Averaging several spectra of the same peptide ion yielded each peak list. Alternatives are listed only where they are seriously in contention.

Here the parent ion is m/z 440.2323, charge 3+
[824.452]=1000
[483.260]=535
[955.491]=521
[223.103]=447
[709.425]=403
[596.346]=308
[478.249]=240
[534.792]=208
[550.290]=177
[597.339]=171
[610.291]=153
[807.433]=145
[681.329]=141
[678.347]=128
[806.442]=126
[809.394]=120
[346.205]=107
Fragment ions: 346.205 y3 +AQK | 483.260 y4 +H | 596.346 y5 +I | 709.425 y6 +L | 824.452 y7 +D | 955.491 y8 +M | 478.249 y8^2 | 534.792 y9^2 +L | 806.442 y7-18 | 807.433 y7-17 | 223.103 a2 | 597.339 y5 13C
Top hit: SYLMDLIHAQK (prob. 99%)
Mods: none
Formula: C59H95N15O17S
Monoisotopic mass: 1317.6751 Da
Cleavages seen: 7 of 10
Residues whose order the peaks leave open: S1-Y2, A9-K11

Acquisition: In terms of species, the sample is from Zea mays. Which fragmentation method? CID.